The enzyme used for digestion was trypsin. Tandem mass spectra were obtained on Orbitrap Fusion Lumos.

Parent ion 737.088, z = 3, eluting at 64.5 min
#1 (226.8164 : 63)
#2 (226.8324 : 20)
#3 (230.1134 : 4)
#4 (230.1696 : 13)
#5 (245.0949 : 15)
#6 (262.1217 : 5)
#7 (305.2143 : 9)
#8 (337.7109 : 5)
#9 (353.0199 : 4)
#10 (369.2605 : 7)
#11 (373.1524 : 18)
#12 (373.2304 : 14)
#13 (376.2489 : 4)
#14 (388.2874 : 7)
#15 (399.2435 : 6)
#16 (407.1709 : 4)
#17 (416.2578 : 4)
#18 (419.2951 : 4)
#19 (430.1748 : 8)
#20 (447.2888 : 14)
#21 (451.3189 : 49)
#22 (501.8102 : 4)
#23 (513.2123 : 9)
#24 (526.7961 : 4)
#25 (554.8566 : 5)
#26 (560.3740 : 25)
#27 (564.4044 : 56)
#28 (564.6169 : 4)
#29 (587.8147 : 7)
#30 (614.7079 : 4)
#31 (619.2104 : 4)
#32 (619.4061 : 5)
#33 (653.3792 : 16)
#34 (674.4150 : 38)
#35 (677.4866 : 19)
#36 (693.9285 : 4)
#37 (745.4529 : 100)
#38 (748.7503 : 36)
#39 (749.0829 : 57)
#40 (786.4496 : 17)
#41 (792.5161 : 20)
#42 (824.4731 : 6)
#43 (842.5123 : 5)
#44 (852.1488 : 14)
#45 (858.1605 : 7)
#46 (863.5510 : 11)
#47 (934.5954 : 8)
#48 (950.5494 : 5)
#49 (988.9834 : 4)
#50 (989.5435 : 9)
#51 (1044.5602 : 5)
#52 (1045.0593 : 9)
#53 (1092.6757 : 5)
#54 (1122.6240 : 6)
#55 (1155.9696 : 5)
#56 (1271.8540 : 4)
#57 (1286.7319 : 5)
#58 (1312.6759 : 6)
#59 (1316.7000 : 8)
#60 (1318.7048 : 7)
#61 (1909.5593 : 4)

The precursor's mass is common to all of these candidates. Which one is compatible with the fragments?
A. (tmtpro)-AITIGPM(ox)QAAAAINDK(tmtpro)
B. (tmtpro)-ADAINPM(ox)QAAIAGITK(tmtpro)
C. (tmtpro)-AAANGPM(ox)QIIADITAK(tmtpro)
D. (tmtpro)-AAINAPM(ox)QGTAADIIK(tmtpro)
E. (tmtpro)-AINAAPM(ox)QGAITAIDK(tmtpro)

Answer: D
b and y ions matched in the spectrum: 2 for A, 3 for B, 4 for C, 13 for D and 7 for E.

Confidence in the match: near certain, 99%
Matched peaks:
mz,ion
230.1134,int. GTA
245.0949,int. PM(ox)
305.2143,intact tag
373.1524,int. PM(ox)Q
376.2489,b1
419.2951,a2
430.1748,int. NAPM(ox)
447.2888,b2
451.3189,y1
560.3740,b3
564.4044,y2
674.4150,b4
677.4866,y3
745.4529,b5
792.5161,y4
842.5123,b6
863.5510,y5
934.5954,y6
989.5435,b7